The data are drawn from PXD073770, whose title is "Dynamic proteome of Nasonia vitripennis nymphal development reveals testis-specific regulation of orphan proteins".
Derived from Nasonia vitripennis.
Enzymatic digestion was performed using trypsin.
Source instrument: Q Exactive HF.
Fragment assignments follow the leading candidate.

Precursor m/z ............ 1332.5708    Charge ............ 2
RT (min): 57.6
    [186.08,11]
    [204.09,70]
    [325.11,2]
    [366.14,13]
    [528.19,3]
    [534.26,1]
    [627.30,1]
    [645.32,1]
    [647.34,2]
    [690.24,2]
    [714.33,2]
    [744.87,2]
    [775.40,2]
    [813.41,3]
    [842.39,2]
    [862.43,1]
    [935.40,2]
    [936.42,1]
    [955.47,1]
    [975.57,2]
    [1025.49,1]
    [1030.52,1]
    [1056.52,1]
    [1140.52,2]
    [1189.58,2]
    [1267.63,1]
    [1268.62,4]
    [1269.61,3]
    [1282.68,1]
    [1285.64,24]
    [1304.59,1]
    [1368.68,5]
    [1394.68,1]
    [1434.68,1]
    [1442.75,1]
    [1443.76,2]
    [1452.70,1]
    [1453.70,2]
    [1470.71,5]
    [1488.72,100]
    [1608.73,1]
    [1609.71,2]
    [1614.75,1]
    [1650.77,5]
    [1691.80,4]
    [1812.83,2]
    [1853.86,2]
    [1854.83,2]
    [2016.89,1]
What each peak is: b5 = 534.26; b6 = 647.34; b7 = 775.40; b8 = 862.43; b9 = 1025.49; oxonium HexNAc-H2O = 186.08; oxonium HexNAc = 204.09; oxonium HexHexNAc = 366.14; oxonium Hex2HexNAc = 528.19; Y1(2+) = 744.87; Y0 = 1285.64; Y1 = 1488.72; Y2 = 1691.80; Y3 = 1853.86
Leading candidate: ALDSFLQSYN[Glycan:HexNAc2Hex6]K (high, 90%)
Chemical formula: C110H174N16O59; Matched intensity: 78%; Protein: Sodium/potassium-transporting ATPase subunit beta-2 (100120521, A0A7M7G561); Protein positions: 122-132; Taxon: Nasonia vitripennis; Neutral mass: 2663.127 Da